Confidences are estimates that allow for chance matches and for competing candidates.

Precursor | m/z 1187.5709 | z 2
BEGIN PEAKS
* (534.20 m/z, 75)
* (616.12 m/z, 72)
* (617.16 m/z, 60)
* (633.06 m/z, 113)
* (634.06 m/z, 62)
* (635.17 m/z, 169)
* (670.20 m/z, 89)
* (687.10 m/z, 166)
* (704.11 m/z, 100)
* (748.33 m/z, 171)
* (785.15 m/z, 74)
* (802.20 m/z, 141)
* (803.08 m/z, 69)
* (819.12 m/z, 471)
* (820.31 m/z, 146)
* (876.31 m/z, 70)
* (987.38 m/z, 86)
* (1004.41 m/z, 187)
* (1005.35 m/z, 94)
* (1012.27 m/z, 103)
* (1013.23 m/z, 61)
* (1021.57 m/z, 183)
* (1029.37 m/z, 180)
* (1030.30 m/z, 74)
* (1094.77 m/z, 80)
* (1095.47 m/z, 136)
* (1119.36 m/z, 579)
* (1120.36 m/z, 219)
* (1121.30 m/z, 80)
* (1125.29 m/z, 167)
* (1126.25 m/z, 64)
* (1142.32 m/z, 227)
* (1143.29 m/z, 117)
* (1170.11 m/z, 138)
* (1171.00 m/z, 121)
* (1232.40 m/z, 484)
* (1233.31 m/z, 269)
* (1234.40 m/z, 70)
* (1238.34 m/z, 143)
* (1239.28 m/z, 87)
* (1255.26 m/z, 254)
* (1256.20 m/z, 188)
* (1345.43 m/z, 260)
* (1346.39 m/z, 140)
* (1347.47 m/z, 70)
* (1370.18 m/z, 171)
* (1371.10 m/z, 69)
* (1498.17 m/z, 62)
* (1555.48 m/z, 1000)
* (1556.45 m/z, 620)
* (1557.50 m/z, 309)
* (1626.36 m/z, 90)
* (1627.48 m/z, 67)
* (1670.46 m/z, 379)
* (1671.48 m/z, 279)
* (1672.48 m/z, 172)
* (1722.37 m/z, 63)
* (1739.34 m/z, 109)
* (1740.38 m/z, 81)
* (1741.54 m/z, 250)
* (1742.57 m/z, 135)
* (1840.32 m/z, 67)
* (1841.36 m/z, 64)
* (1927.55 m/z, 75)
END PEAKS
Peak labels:
  534.20 y4
  616.12 b5-NH3
  633.06 b5
  634.06 b5 13C
  635.17 y5
  687.10 b6-NH3
  704.11 b6
  748.33 y6
  802.20 b7-NH3
  803.08 b7-NH3 13C
  819.12 b7
  820.31 b7 13C
  876.31 y7
  1004.41 y8
  1005.35 y8 13C
  1012.27 b9-NH3
  1013.23 b9-NH3 13C
  1021.57 y17²⁺
  1029.37 b9
  1030.30 b9 13C
  1094.77 y18²⁺
  1119.36 y9
  1120.36 y9 13C
  1125.29 b10-NH3
  1126.25 b10-NH3 13C
  1142.32 b10
  1143.29 b10 13C
  1232.40 y10
  1233.31 y10 13C
  1238.34 b11-NH3
  1239.28 b11-NH3 13C
  1255.26 b11
  1256.20 b11 13C
  1345.43 y11
  1346.39 y11 13C
  1555.48 y13
  1556.45 y13 13C
  1626.36 b14
  1627.48 b14 13C
  1670.46 y14
  1671.48 y14 13C
  1741.54 y15
  1742.57 y15 13C
ID: NAFNWADPLLLDQQLTDDER
Estimated probability: 0.99
Alternatives: -
PTMs: none
Monoisotopic mass: 2373.1237 Da
Bonds covered: 13 of 19
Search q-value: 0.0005
Measured neutral mass: 2373.127 Da

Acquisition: Digestion was done with trypsin. The peptides were measured on LTQ Orbitrap. Fragment m/z values are accurate only to about 0.5.